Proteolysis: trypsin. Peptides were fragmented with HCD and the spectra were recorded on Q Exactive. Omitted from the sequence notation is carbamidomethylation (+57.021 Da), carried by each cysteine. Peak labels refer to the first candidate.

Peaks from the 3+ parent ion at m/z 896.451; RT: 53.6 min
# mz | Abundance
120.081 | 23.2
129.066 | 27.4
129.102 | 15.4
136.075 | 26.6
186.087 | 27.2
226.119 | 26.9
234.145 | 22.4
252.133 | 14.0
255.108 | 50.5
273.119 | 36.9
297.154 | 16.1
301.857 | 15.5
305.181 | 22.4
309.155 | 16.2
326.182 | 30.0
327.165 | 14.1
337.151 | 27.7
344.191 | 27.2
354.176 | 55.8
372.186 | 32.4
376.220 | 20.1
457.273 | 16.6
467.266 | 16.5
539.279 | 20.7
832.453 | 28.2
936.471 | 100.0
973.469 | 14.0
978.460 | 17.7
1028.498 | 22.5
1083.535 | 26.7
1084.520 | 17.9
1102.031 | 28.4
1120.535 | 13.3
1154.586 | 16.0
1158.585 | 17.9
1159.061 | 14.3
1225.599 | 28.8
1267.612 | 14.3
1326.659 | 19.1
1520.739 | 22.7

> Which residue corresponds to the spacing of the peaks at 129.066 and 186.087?
For a gap of 57.021, the match is glycine (G), with residue mass 57.021.

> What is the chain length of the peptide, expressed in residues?
28 residues in total.

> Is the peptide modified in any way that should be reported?
No, there is none to report.

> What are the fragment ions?
y2 +SK	234.145
y3 +A	305.181
y4 +A	376.220
y5 +Y	539.279
y10	936.471
y11 +F	1083.535
y12 +A	1154.586
y13 +A	1225.599
y14 +T	1326.659
y16 +GH	1520.739
y21++	1028.498
y22++ +F	1102.031
y23++ +I	1158.585
b2 +GA	129.066
b3 +G	186.087
b4 +S	273.119
b5 +V	372.186
y1-H2O	129.102
y6-NH3++	297.154
b4-H2O	255.108
b5-H2O	354.176
b6-H2O	467.266
a5	344.191
internal-PGTA	327.165
F immonium	120.081
Y immonium	136.075

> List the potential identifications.
GAGSVIFTSTFVGHTAAFPGTAAYAASK - 0.99

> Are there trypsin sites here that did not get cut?
It has none.